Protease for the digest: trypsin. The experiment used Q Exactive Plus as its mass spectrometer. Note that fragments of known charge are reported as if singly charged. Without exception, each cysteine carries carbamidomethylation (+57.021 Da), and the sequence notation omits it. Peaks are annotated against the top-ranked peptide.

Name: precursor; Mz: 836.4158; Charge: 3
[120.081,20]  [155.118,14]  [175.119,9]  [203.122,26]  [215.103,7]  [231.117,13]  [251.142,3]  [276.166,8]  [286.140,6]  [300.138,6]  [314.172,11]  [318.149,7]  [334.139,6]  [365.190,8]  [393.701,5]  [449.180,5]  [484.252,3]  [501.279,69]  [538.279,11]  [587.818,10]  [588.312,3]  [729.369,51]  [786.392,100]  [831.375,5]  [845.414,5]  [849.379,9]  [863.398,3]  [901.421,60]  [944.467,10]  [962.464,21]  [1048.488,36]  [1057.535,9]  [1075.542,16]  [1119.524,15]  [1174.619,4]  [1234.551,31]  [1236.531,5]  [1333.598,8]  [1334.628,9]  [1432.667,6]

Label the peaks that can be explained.
120.081: imm. F; 175.119: y1; 203.122: a2; 215.103: internal VD; 231.117: b2; 251.142: y4++; 276.166: y2; 286.140: internal VDA; 300.138: b3-H2O; 314.172: internal VVD; 318.149: b3; 334.139: internal DAF; 365.190: y6++; 393.701: y7++; 484.252: y4-NH3; 501.279: y4; 729.369: y6; 786.392: y7; 831.375: b8-H2O; 849.379: b8; 901.421: y8; 944.467: b9-H2O; 962.464: b9; 1048.488: y9; 1057.535: b10-H2O; 1075.542: b10; 1119.524: y10; 1174.619: b11; 1234.551: y11

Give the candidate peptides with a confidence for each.
1. VMSMVDSVLLVVDAFDGPMPQTR (confidence 99%)

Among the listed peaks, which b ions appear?
b2, b3, b8, b9, b10 and b11.

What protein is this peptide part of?
Large ribosomal subunit assembly factor BipA (bipA, P0A3B3), residues 88 to 110.

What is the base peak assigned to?
m/z 786.392 is identified as y7, representing the last 7 residues (GPMPQTR), charge 1+.